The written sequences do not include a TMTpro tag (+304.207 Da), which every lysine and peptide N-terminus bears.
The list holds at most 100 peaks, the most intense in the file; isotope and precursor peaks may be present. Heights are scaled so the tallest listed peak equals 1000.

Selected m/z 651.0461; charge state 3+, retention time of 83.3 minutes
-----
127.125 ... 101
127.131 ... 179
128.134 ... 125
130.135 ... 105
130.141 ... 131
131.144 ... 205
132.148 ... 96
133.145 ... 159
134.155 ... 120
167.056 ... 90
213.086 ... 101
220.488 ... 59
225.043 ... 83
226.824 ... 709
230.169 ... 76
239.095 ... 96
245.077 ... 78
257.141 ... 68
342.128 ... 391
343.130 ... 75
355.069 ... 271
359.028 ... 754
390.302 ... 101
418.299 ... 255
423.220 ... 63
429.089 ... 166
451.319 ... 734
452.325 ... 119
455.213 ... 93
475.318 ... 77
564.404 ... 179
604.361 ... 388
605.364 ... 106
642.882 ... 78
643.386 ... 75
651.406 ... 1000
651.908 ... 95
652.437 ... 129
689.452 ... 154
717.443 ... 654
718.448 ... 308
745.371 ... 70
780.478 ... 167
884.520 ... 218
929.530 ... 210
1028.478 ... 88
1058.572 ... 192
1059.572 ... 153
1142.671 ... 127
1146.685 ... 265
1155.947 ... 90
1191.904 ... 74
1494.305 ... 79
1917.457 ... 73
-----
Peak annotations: 451.319 [y1]; 717.443 [b4]; 342.128 [internal PDE]; 604.361 [b3]; 718.448 [b4 M+1]; 418.299 [b1]; 929.530 [b6]; 131.144 [reporter]; 1058.572 [b7]; 564.404 [y2]; 127.131 [reporter]; 780.478 [y4]; 133.145 [reporter]; 689.452 [a4]; 1059.572 [b7 M+1]; 130.141 [reporter]; 128.134 [reporter]; 134.155 [reporter]; 452.325 [y1 M+1]; 605.364 [b3 M+1]; 130.135 [reporter]; 390.302 [a1]; 127.125 [reporter]; 213.086 [internal PD]; 132.148 [reporter]; 455.213 [internal ELPD]; 245.077 [internal DE]; 475.318 [b2]; 343.130 [internal PDE M+1]
Leading candidate: IGELPDEIESIK
Assignment confidence: 0.99
Formula: C75[13C]14H149N15[15N]4O28 | Explained intensity: 54% | Bond coverage: 9 of 11 | Species: Bdellovibrio bacteriovorus | Measured neutral mass: 1950.116 Da | Order taken from the database: P5-D6, E9-S10

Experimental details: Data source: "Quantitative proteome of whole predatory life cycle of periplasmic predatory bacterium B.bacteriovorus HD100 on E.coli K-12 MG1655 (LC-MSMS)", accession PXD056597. Sample species: Bdellovibrio bacteriovorus HD100. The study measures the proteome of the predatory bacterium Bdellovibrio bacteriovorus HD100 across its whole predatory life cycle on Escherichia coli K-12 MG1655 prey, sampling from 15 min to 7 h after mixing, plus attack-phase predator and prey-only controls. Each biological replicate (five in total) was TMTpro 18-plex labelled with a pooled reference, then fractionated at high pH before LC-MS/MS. Recorded for this sample: strain: HD100 and K-12 MG1655; material: cell pellet; genotype: wild type; medium: Ca/HEPES buffer. Protein digestion was performed with trypsin. The experiment used Orbitrap Fusion Lumos as its mass spectrometer.